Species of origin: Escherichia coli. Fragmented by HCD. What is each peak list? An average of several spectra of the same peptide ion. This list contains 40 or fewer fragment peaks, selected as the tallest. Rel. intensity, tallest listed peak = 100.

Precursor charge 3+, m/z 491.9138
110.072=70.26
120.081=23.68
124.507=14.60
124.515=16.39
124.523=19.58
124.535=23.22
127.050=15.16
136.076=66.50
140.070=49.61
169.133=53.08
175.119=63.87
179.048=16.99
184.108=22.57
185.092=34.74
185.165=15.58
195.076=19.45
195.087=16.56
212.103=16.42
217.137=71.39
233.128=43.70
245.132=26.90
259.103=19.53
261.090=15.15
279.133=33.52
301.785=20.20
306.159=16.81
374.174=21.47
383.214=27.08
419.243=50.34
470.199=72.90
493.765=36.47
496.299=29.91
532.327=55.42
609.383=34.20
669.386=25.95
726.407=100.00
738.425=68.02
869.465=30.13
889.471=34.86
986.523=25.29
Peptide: QTSGNPYGHIIMR (very strong, 99%)
Modifications: none | Chemical formula: C63H100N20O19S | Share of listed intensity explained: 54% | Backbone bonds with an ion: 8 of 12 | Protein's organism: Escherichia coli
Matched peaks: 726.407 = y6; 470.199 = b5-H2O; 217.137 = int. IM-CO; 110.072 = imm H; 136.076 = imm Y; 175.119 = y1; 532.327 = y4; 419.243 = y3; 493.765 = y8²⁺; 889.471 = y7; 245.132 = int. IM; 669.386 = y5; 986.523 = y8; 259.103 = int. SGN; 306.159 = y2; 195.087 = int. GH; 212.103 = b2-H2O